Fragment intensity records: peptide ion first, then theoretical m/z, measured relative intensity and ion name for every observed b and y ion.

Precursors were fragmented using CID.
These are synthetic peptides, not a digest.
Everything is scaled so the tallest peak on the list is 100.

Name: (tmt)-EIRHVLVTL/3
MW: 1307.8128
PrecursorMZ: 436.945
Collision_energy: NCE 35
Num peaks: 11
132.102 3 y1
233.150 15 y2
314.703 2 b3^2+
332.218 2 y3
359.213 6 b1
383.232 1 b4^2+
419.269 2 y7^2+
475.811 3 y8^2+
489.308 27 b6^2+
538.843 100 b7^2+
589.366 97 b8^2+

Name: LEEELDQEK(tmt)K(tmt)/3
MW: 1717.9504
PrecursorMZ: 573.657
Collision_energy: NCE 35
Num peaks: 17
243.134 21 b2
367.270 50 y2^2+
372.177 9 b3
376.276 32 y1
431.792 36 y3^2+
495.821 44 y4^2+
501.219 16 b4
553.335 73 y5^2+
609.877 44 y6^2+
614.303 14 b5
672.348 26 b9^2+
674.398 33 y7^2+
738.919 100 y8^2+
803.440 14 y9^2+
857.389 6 b7
986.431 6 b8
990.635 3 y4

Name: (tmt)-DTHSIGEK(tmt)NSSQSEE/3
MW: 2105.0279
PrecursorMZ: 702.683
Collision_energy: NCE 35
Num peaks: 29
292.156 11 b3^2+
335.672 26 b4^2+
345.197 42 b1
364.135 11 y3
392.214 11 b5^2+
420.724 16 b6^2+
446.245 11 b2
485.246 11 b7^2+
492.194 11 y4
579.226 11 y5
583.304 47 b3
633.804 11 y9^2+
662.315 32 y10^2+
663.875 63 b8^2+
666.258 16 y6
670.336 53 b4
720.896 58 b9^2+
762.373 21 y12^2+
764.412 53 b10^2+
780.301 5 y7
783.420 21 b5
807.928 37 b11^2+
830.902 5 y13^2+
871.957 100 b12^2+
881.426 42 y14^2+
915.473 21 b13^2+
979.995 5 b14^2+
1137.558 5 y8
1323.623 21 y10

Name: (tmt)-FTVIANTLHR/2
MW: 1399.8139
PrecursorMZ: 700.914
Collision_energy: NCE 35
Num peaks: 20
312.178 6 y2
377.239 50 b1
412.741 5 y7^2+
425.262 9 y3
478.286 52 b2
512.799 2 y9^2+
526.310 12 y4
577.355 59 b3
613.858 24 b9^2+
640.353 25 y5
690.439 49 b4
711.390 54 y6
761.476 32 b5
824.474 89 y7
875.519 26 b6
923.542 46 y8
976.567 33 b7
1024.590 100 y9
1089.651 49 b8
1226.709 47 b9

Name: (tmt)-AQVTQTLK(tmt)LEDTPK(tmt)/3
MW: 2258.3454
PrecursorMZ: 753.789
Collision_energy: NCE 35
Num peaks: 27
301.207 3 b1
376.276 15 y1
429.266 6 b2
473.328 12 y2
528.334 4 b3
574.376 28 y3
629.382 3 b4
644.897 4 y7^2+
664.919 14 b8^2+
689.403 6 y4
701.440 3 y8^2+
721.461 19 b9^2+
757.441 2 b5
785.982 17 b10^2+
815.993 2 y10^2+
818.446 5 y5
843.496 100 b11^2+
858.488 3 b6
866.516 9 y11^2+
894.019 9 b12^2+
916.051 3 y12^2+
931.530 6 y6
942.546 2 b13^2+
971.572 5 b7
980.080 6 y13^2+
1288.788 1 y7
1685.984 1 b11

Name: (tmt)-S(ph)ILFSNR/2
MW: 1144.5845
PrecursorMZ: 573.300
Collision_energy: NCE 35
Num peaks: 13
175.119 13 y1
289.162 9 y2
375.219 1 y6^2+
376.194 44 y3
397.169 28 b1
510.253 13 b2
523.262 100 y4
623.337 50 b3
636.346 38 y5
749.430 55 y6
770.405 37 b4
857.437 5 b5
971.480 7 b6

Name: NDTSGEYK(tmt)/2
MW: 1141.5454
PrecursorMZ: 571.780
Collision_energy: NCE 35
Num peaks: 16
230.077 25 b2
331.125 12 b3
363.205 3 y4^2+
376.276 82 y1
406.721 2 y5^2+
418.157 10 b4
457.245 33 y6^2+
475.178 9 b5
514.759 11 y7^2+
539.339 100 y2
604.221 31 b6
668.382 20 y3
725.403 45 y4
767.284 22 b7
812.435 43 y5
913.483 19 y6